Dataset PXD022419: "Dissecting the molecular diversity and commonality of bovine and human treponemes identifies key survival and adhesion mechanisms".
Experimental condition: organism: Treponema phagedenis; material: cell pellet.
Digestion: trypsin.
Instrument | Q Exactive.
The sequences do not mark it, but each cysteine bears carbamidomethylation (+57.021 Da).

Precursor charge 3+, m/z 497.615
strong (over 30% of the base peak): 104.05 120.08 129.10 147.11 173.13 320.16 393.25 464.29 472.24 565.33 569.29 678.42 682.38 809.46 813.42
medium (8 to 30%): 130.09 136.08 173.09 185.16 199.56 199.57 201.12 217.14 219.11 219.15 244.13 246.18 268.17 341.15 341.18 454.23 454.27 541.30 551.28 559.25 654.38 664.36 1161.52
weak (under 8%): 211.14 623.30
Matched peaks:
- y1 +K, 147.11
- y2 +V, 246.18
- y3 +F, 393.25
- y4 +A, 464.29
- y5 +T, 565.33
- y6 +I, 678.42
- y7 +M, 809.46
- b2 +KD, 244.13
- b4 +DL, 472.24
- b5 +P, 569.29
- b6 +L, 682.38
- b7 +M, 813.42
- y1-H2O, 129.10
- y1-NH3, 130.09
- b3-H2O, 341.15
- b4-H2O, 454.23
- b5-H2O, 551.28
- b6-H2O, 664.36
- a5, 541.30
- a6, 654.38
- int TA, 173.09
- int LP, 211.14
- int AF, 219.11
- int TAF, 320.16
- imm(M), 104.05
- imm(F), 120.08
Shortlist:
1) KDDLPLMITAFVK [0.99]
Molecular formula: C69H115N15O19S; Calculated mass: 1489.8214 Da; Explained intensity: 79%; Bond coverage: 10 of 12; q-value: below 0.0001; Protein match: Fused response regulator of ato opeon, in two-component system with AtoS: response regulator sigma54 interaction protein (atoC, A0A0B7GZQ0); Measured neutral mass: 1489.823 Da; Residues whose order the peaks leave open: K1-D2, D3-L4